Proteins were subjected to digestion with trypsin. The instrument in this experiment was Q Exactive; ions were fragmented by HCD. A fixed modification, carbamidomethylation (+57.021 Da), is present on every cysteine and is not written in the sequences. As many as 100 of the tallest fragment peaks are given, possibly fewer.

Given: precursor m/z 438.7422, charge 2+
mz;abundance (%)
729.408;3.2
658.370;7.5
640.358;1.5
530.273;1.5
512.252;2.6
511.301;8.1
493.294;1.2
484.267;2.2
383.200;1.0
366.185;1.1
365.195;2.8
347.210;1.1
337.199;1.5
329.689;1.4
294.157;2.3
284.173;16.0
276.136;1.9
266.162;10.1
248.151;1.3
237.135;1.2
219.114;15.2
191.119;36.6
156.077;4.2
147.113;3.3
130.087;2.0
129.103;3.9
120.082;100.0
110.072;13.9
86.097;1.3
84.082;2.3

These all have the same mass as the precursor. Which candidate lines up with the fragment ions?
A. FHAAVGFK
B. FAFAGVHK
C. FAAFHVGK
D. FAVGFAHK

Pick B, FAFAGVHK. The b and y ion matches total 2 for A, 8 for B, 5 for C and 6 for D.

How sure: almost certain, 99%
Peak identities: imm(K-NH3) at 84.082; imm(H) at 110.072; imm(F) at 120.082; y1-H2O+ at 129.103; y1-NH3+ at 130.087; y1+ at 147.113; a2+ at 191.119; b2+ at 219.114; int(VH) at 237.135; y2-H2O+ at 266.162; int(FAG) at 276.136; y2+ at 284.173; int(GVH) at 294.157; y6++ at 329.689; int(AGVH) at 365.195; b3+ at 366.185; y5+ at 511.301; y6+ at 658.370; y7+ at 729.408